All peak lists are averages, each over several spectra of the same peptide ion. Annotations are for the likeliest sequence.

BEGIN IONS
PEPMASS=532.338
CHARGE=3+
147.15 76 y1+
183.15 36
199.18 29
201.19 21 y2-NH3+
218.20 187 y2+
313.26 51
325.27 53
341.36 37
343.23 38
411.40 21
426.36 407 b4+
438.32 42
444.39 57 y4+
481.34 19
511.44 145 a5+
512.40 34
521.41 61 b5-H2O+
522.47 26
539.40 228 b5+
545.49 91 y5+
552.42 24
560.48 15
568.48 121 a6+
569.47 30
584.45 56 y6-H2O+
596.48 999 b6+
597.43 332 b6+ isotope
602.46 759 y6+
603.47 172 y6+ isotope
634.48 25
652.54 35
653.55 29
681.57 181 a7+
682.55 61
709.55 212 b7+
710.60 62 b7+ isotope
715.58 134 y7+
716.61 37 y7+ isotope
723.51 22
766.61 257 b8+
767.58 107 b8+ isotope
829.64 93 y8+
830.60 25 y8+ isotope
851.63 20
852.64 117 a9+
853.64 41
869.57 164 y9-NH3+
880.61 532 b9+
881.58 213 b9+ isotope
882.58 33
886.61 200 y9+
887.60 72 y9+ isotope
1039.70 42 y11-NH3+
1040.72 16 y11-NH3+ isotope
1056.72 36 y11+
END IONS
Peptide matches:
  RVGIIGLGNIGTLIAK, probability 99%
Explained intensity: 90%; Bond coverage: 11 of 15; Order taken from the database: R1-I4

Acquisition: The biological material was derived from Zea mays. The data were collected using HCD fragmentation. Expect fragment mass errors of up to 0.5 m/z.